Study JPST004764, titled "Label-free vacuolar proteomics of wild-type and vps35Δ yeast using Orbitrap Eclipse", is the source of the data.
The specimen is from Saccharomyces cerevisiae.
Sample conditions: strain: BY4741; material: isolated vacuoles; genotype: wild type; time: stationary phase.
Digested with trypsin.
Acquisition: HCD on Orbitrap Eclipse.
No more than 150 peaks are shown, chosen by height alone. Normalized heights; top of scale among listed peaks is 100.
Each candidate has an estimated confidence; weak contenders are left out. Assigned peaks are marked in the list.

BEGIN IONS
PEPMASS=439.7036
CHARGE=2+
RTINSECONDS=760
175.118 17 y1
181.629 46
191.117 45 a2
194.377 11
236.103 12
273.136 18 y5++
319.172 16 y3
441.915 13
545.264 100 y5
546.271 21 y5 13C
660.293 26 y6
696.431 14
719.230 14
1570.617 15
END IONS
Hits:
  AFDPESGR [very strong]
Calculated mass: 877.3930 Da
Matched intensity: 66%
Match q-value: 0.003
Source protein: Actin-related protein 2/3 complex subunit 5 (ARC15, P40518)
Residues: 12-19
Organism: Saccharomyces cerevisiae
Neutral mass: 877.393 Da
Specificity: one end was not made by the enzyme
Stretches of unproven order: A1-F2, P4-E5, S6-G7